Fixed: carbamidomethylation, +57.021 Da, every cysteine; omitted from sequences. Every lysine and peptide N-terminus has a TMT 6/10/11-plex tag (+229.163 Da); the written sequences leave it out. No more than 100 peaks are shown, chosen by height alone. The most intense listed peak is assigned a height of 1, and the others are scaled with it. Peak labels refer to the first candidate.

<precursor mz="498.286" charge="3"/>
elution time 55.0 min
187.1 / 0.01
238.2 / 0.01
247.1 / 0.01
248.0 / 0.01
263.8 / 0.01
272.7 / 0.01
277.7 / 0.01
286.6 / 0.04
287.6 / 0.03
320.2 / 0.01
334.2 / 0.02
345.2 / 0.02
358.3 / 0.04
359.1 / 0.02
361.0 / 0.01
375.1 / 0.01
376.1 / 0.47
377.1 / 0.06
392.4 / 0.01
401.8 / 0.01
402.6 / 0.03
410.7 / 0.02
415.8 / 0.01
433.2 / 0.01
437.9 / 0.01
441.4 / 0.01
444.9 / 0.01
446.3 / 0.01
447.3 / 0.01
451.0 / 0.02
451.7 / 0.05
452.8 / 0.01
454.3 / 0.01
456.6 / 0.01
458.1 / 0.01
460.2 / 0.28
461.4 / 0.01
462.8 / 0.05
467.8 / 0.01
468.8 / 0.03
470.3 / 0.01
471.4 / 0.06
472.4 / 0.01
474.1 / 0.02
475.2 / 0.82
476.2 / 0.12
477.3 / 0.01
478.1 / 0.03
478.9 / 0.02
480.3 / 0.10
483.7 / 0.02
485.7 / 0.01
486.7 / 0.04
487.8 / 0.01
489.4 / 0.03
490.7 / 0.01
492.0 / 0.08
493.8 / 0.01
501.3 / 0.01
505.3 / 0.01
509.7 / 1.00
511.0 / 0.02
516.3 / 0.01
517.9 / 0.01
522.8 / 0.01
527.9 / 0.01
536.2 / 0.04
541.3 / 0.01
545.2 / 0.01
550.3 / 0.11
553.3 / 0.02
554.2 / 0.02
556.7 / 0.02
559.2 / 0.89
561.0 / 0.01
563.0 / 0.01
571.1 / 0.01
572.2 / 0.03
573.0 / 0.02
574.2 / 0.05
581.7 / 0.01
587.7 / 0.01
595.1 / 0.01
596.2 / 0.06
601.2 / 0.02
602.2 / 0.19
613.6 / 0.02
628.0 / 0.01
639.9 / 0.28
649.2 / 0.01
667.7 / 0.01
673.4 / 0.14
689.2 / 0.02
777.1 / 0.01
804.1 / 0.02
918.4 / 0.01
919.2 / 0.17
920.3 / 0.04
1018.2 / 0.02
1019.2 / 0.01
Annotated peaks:
y1 +K 376.1
y2 +V 475.2
y3 +V 574.2
y5++ +MD 410.7
b4 673.4
b5++ +M 402.6
b6 +D 919.2
b6++ 460.2
b7++ +V 509.7
b8-H2O++ 550.3
b3 or b8++ 559.2
y1 isotope 377.1
y2 isotope 476.2
b6 isotope 920.3
Assignment: ESLNMDVVK [near certain, 99%]
Molecular formula: C59[13C]8H115N13[15N]2O20S
Calculated mass: 1491.8373 Da
Intensity explained: 68%
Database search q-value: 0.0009
Protein: Kinesin light chain 1 (Klc1, O88447)
Residues: 522-530
Organism: Mus musculus
Neutral mass: 1491.836 Da

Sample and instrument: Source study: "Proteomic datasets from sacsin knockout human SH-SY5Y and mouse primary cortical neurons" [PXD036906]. Taxonomy: Mus musculus. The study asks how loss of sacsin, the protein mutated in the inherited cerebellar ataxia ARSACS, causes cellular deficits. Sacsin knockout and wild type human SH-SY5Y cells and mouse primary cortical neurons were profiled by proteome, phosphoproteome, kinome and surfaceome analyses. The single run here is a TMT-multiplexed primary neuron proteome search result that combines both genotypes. Proteolytic enzyme: trypsin. Fragmentation: CID. Expect fragment mass errors of up to 0.5 m/z.